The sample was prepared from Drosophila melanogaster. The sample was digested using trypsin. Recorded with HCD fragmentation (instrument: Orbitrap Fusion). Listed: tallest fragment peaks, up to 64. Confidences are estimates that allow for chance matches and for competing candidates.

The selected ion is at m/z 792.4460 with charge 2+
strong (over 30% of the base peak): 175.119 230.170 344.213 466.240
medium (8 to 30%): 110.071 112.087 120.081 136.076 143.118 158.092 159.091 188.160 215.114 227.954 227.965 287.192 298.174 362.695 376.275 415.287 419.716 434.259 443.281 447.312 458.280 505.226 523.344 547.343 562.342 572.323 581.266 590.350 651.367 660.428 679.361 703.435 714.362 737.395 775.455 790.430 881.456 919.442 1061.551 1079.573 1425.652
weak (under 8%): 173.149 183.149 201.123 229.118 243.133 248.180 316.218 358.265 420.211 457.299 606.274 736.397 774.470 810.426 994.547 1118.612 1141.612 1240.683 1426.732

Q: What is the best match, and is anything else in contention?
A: [TMT6plex]-NVFIAGDDFK[TMT6plex] [99%]

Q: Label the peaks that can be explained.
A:
ion	m/z
immonium F	120.08
tag ion	230.17
a1	316.22
b1	344.21
y1-H2O	358.27
y1	376.28
a2	415.29
b2	443.28
y2	523.34
b3	590.35
b4	703.44
b5	774.47
y5	810.43
y6	881.46
y7	994.55
b8	1061.55
y8	1141.61
y9	1240.68

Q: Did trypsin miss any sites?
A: None were missed.

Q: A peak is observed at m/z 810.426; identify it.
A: m/z 810.426 is y5: the last 5 residues (GDDFK), charge 1+.

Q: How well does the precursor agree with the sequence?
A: A theoretical m/z of 792.4453 puts the error at +0.9 ppm.

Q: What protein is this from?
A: Inositol-3-phosphate synthase (Inos, O97477), residues 300 to 309.